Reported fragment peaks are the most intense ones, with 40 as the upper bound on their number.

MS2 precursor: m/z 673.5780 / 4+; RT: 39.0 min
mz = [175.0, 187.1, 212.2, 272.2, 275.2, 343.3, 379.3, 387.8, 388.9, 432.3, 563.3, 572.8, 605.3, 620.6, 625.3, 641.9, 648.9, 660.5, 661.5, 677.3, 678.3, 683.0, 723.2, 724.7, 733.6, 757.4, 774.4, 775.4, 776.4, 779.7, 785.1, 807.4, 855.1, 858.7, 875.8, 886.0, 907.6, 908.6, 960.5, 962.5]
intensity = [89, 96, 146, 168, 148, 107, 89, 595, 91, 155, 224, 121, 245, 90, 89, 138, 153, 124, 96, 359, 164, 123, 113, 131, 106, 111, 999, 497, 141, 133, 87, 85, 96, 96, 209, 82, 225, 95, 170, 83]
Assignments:
- y1, 175.0
- y2, 272.2
- b4, 343.3
- y6++, 387.8
- y3, 432.3
- y4, 563.3
- b7, 625.3
- y5, 677.3
- y5 isotope, 678.3
- b15-H2O++, 683.0
- b16-H2O++, 733.6
- y6-NH3, 757.4
- y6, 774.4
- y6 isotope, 775.4
- b19-H2O++, 886.0
- y8, 960.5
Best match: TSGPPKGPSKASSVTTFTGEPNMC(+57.02)PR - 0.90
PTMs: carbamidomethylation on C24; Chemical formula: C113H183N33O39S2; Cleavages seen: 9 of 25; Residues whose order the peaks leave open: T1-P4, P5-G7, P8-T18, G19-E20

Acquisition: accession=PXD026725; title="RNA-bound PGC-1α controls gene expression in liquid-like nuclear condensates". Species sampled: Mus musculus. The study asks how the C-terminal domain of the transcriptional coactivator PGC-1α binds RNA and assembles protein complexes in muscle cells. Recombinant His-tagged PGC-1α CTD was used to pull down interacting proteins from C2C12 myotube nuclear extracts, with or without RNase treatment, against no-bait controls; TMT proteomics was also performed. Cleavage enzyme: trypsin. Fragment masses are of low resolution, good to about 0.5 m/z.